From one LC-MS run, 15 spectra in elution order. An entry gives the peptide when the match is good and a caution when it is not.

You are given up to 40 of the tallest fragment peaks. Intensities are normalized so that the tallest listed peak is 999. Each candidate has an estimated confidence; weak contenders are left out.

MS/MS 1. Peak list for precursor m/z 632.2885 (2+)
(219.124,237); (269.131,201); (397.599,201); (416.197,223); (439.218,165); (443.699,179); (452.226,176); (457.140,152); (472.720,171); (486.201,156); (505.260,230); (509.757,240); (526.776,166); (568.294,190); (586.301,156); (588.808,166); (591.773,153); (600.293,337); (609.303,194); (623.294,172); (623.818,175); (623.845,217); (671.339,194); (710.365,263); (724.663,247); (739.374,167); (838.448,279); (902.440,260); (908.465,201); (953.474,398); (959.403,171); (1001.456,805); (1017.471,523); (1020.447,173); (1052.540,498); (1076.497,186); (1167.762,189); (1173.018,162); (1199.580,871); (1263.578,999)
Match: M[Oxidation]VDIM[Oxidation]HAEASK
How sure: very likely
PTMs: oxidation on M1 and oxidation on M5
Calculated monoisotopic mass: 1262.5635 Da
Intensity explained: 33%
Neutral mass: 1262.562 Da
Residues the ladder does not order: M1-V2, I4-H6, A7-E8, A9-K11
Annotation: y5 at 505.260 | parent-CH4SO 2+ at 600.293 | parent-H2O 2+ at 623.294 | y8 at 902.440 | y9-CH4SO at 953.474 | b8 at 959.403 | y9 at 1017.471 | y10-CH4SO at 1052.540 | parent at 1263.578

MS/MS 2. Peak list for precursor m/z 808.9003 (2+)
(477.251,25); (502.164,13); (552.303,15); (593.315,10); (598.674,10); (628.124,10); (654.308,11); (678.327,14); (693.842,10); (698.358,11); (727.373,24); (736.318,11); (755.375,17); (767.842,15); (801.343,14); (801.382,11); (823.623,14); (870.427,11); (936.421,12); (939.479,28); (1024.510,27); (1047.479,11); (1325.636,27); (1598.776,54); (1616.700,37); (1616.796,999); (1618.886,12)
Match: YKGGAGGSTAGASLYEK
How sure: very likely
PTMs: none
Calculated monoisotopic mass: 1615.7842 Da
Intensity explained: 79%
Neutral mass: 1615.786 Da
Residues the ladder does not order: G3-A5, G6-S8, T9-S13, L14-K17
Annotation: b5 at 477.251 | y4 at 552.303 | y15-H2O 2+ at 654.308 | b8 at 678.327 | y16 2+ at 727.373 | y9 at 939.479 | b13-H2O at 1047.479 | y15 at 1325.636 | parent at 1616.796

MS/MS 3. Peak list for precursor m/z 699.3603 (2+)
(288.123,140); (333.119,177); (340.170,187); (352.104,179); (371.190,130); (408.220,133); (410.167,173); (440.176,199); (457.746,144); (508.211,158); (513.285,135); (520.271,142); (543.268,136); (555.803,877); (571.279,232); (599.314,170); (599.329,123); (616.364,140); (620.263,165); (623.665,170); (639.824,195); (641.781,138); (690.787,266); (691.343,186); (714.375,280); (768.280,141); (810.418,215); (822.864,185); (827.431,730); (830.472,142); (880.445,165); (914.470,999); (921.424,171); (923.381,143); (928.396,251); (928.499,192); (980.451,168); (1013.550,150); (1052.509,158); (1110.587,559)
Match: AESPVSPQNINNK
How sure: very likely
PTMs: none
Calculated monoisotopic mass: 1396.6947 Da
Intensity explained: 45%
Neutral mass: 1396.706 Da
Residues the ladder does not order: A1-E2, P7-K13
Annotation: b3 at 288.123 | y8 2+ at 457.746 | y10 2+ at 555.803 | b6 at 571.279 | y11 2+ at 599.314 | y7-NH3 at 810.418 | y7 at 827.431 | y8 at 914.470 | y9 at 1013.550 | y10 at 1110.587

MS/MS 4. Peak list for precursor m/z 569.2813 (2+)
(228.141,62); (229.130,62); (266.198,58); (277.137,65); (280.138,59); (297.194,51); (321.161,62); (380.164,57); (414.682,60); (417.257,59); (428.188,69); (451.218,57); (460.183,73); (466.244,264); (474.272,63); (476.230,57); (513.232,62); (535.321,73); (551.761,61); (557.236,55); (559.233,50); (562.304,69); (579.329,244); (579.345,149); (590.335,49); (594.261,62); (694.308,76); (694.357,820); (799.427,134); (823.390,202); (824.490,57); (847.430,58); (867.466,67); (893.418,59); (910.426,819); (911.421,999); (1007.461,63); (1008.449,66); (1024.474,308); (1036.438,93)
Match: LNSEDIQYR
How sure: near certain
PTMs: none
Calculated monoisotopic mass: 1136.5462 Da
Intensity explained: 49%
Neutral mass: 1136.548 Da
Residues the ladder does not order: Q7-R9
Annotation: y2-NH3 at 321.161 | y3 at 466.244 | b5 at 559.233 | y4-NH3 at 562.304 | y4 at 579.329 | y5 at 694.357 | y6 at 823.390 | y7 at 910.426 | y8-NH3 at 1007.461 | y8 at 1024.474

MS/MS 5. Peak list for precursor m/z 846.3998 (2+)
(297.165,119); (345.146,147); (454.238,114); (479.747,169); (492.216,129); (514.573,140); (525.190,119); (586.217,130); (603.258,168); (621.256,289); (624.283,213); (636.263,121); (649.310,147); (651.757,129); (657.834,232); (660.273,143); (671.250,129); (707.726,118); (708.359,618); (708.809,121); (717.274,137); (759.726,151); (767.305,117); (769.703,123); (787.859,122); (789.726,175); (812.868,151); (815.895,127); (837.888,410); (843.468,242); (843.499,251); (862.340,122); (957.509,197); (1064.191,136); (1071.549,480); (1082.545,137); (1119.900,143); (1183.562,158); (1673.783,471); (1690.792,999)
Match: EFTNENNNQNNIIK
How sure: very likely
PTMs: none
Calculated monoisotopic mass: 1690.7911 Da
Intensity explained: 38%
Neutral mass: 1690.785 Da
Residues the ladder does not order: E1-F2, N8-K14
Annotation: int TNE at 345.146 | b4 at 492.216 | b5 at 621.256 | y11-NH3 2+ at 649.310 | y11 2+ at 657.834 | y12 2+ at 708.359 | b6-H2O at 717.274 | parent-NH3 2+ at 837.888 | y7 at 843.468 | y8 at 957.509 | y9 at 1071.549 | y10-NH3 at 1183.562

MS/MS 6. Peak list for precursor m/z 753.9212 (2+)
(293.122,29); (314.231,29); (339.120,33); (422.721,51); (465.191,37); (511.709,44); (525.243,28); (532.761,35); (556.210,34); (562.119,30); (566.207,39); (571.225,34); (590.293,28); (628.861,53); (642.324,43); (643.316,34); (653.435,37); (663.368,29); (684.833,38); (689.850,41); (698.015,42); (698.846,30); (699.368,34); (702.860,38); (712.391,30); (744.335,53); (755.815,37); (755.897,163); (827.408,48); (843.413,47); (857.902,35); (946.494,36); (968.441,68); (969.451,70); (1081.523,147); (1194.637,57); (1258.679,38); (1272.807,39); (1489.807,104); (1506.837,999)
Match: KAIIINTYEGQTR
How sure: very likely
PTMs: none
Calculated monoisotopic mass: 1505.8202 Da
Intensity explained: 49%
Neutral mass: 1505.828 Da
Residues the ladder does not order: K1-I4, T7-Y8, E9-R13
Annotation: y9-NH3 2+ at 532.761 | y5 at 590.293 | b6 at 653.435 | y8 at 968.441 | y8 iso1 at 969.451 | y9 at 1081.523 | parent at 1506.837

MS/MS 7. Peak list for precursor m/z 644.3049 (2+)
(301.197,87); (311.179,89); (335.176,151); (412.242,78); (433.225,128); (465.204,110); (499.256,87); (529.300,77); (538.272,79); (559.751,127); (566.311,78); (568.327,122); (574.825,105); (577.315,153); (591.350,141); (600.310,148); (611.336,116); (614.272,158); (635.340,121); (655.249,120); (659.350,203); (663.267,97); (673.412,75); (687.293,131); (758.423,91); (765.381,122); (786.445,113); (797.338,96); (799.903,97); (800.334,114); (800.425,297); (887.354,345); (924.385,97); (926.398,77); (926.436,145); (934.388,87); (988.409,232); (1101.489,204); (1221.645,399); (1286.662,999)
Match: VSITSDM[Oxidation]FESR
How sure: near certain
PTMs: oxidation on M7
Calculated monoisotopic mass: 1286.5813 Da
Intensity explained: 15%
Neutral mass: 1286.595 Da
Residues the ladder does not order: V1-S2, D6-M7, F8-R11
Annotation: y4 at 538.272 | y6 at 800.334 | y7 at 887.354 | y8 at 988.409 | y9 at 1101.489

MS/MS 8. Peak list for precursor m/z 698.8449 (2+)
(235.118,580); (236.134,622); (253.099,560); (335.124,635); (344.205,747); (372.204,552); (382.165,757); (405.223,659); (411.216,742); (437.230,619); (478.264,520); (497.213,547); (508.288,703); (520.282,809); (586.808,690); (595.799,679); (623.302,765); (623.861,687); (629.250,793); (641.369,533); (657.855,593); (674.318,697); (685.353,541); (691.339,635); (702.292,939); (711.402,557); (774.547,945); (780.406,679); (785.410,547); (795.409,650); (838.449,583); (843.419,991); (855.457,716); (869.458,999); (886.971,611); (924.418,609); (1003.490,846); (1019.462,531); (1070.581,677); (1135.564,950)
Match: DFLM[Oxidation]SQKPTATAA
How sure: toss-up
Neutral mass: 1395.675 Da
Annotation: y7-H2O at 641.369 | b6-CH4SO at 674.318 | y10-H2O at 1003.490 | y11-CH4SO at 1070.581 | b10 at 1135.564

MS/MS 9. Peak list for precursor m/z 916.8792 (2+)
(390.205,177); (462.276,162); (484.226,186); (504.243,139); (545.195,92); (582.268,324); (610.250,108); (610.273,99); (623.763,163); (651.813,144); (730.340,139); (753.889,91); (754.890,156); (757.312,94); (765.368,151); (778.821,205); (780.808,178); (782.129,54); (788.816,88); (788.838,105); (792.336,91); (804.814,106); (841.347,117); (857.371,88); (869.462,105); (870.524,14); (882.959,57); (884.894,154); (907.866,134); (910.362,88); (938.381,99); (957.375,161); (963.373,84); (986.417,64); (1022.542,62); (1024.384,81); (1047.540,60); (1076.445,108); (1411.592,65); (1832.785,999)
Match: YIM[Oxidation]GEFNDLDDNNEK
How sure: very likely
PTMs: oxidation on M3
Calculated monoisotopic mass: 1831.7571 Da
Intensity explained: 17%
Neutral mass: 1831.744 Da
Residues the ladder does not order: Y1-I2, M3-E5, N7-D11, N13-K15
Annotation: y3 at 390.205 | y4 at 504.243 | b5 at 610.250 | b6 at 757.312 | y13 2+ at 778.821 | parent-H2O 2+ at 907.866 | y9 at 1076.445

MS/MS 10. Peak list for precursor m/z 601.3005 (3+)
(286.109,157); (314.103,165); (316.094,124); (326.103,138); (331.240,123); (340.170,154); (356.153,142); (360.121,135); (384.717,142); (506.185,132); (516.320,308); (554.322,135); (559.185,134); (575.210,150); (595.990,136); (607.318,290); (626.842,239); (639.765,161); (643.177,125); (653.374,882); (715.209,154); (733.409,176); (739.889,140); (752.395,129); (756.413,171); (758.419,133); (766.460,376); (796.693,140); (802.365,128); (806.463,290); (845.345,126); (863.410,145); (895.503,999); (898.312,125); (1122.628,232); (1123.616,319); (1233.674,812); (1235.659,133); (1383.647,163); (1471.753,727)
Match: SNEGYENIELHNALAK
How sure: very likely
PTMs: none
Calculated monoisotopic mass: 1800.8642 Da
Intensity explained: 48%
Neutral mass: 1800.880 Da
Residues the ladder does not order: S1-E3, G4-E6, N7-I8, N12-A13, L14-K16
Annotation: b3-NH3 at 314.103 | y3 at 331.240 | y5 at 516.320 | y6 at 653.374 | y7 at 766.460 | y8 at 895.503 | y10 at 1122.628 | y11-H2O at 1233.674 | y13 at 1471.753

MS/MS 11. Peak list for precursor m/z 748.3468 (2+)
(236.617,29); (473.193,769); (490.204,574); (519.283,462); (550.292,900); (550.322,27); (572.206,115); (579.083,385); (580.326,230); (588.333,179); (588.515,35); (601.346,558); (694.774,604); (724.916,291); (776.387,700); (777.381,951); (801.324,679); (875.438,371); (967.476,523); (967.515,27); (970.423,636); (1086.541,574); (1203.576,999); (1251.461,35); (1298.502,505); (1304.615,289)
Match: IDNM[Oxidation]MVQELDGSK
How sure: likely
Also possible: IDNMM[Oxidation]VQELDGSK [long shot]
Localization is not certain.
Neutral mass: 1494.679 Da
Annotation under the best match: b4 at 490.204 | y5 at 519.283 | y7 at 776.387 | y8 at 875.438

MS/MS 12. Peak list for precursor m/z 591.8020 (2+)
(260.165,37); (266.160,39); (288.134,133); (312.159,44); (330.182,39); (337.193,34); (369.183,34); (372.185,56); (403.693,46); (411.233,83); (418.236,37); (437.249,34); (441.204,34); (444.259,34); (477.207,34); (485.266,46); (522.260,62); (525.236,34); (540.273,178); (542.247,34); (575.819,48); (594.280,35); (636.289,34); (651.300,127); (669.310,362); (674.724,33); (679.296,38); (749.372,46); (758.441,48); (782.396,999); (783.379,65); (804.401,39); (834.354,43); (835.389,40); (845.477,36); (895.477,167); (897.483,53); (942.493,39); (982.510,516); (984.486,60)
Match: AESLIEEYTK
How sure: near certain
PTMs: none
Calculated monoisotopic mass: 1181.5816 Da
Intensity explained: 57%
Neutral mass: 1181.589 Da
Residues the ladder does not order: A1-E2, E6-K10
Annotation: y4-H2O at 522.260 | y5-H2O at 651.300 | y5 at 669.310 | y6 at 782.396 | y7 at 895.477 | y8 at 982.510

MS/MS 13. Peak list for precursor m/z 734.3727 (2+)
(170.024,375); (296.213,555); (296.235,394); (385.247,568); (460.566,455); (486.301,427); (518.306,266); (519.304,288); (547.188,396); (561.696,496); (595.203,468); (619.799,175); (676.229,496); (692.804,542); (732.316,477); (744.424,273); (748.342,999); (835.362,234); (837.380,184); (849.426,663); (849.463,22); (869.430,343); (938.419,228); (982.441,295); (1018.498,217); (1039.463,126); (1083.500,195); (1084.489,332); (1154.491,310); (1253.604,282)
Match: ITVATFSDDETIR
How sure: very likely
PTMs: none
Calculated monoisotopic mass: 1466.7253 Da
Intensity explained: 25%
Neutral mass: 1466.731 Da
Residues the ladder does not order: I1-T2, V3-A4, F6-S7, D8-R13
Annotation: b4 at 385.247 | b5 at 486.301 | y6 at 748.342 | y8 at 982.441 | y9 at 1083.500 | y11 at 1253.604

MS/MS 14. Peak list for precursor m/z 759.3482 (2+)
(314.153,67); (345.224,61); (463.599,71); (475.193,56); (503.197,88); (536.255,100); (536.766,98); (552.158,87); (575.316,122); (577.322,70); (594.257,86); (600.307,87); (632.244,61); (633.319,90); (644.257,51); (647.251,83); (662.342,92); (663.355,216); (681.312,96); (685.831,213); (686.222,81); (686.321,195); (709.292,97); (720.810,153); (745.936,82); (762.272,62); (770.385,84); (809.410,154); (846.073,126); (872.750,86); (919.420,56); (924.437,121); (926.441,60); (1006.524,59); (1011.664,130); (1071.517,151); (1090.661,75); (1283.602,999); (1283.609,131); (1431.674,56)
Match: FSPDFDFSSNNLK
How sure: near certain
PTMs: none
Calculated monoisotopic mass: 1516.6834 Da
Intensity explained: 41%
Neutral mass: 1516.682 Da
Residues the ladder does not order: F1-S2, P3-D4, S9-K13
Annotation: b3-H2O at 314.153 | y9 2+ at 536.255 | y5 at 575.316 | b5 at 594.257 | y6 at 662.342 | b6 at 709.292 | y7 at 809.410 | y8 at 924.437 | y9 at 1071.517 | y11 at 1283.602

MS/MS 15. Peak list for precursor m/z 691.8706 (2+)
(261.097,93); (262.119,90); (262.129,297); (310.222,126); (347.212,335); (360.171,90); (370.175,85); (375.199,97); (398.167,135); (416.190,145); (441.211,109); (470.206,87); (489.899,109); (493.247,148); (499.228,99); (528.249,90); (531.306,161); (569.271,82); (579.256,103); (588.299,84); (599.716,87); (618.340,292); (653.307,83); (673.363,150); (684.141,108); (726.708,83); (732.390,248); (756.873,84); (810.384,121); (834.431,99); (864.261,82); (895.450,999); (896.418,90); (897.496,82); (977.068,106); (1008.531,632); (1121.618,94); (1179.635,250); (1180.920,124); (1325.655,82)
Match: GFGLIYNSVDAVK
How sure: near certain
PTMs: none
Calculated monoisotopic mass: 1381.7242 Da
Intensity explained: 42%
Neutral mass: 1381.727 Da
Residues the ladder does not order: G1-G3, V9-K13
Annotation: b3 at 262.119 | b4 at 375.199 | y5 at 531.306 | y6 at 618.340 | y7 at 732.390 | b8-H2O at 834.431 | y8 at 895.450 | y9 at 1008.531 | y10 at 1121.618

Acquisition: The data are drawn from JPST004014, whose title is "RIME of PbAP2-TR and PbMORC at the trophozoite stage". Species sampled: Plasmodium berghei. The study asks which proteins interact with the transcriptional repressor PbAP2-TR and the putative chromatin remodeler PbMORC in asexual blood-stage Plasmodium berghei. GFP-tagged PbAP2-TR and PbMORC parasites, with pbap2-g disrupted, were collected from infected mouse blood at 12 h post infection (trophozoite stage) and subjected to RIME with an anti-GFP antibody. Wild-type parasites served as the control. Rapid immunoprecipitation mass spectrometry of endogenous proteins (RIME): formaldehyde-crosslinked chromatin from trophozoite-stage parasites immunoprecipitated with anti-GFP antibody, followed by LC-MS/MS. The sample: material: parasites from infected mouse whole blood; time: 12 h post infection (trophozoite stage); extract: anti-GFP chromatin immunoprecipitation (RIME). Proteins were proteolysed with trypsin.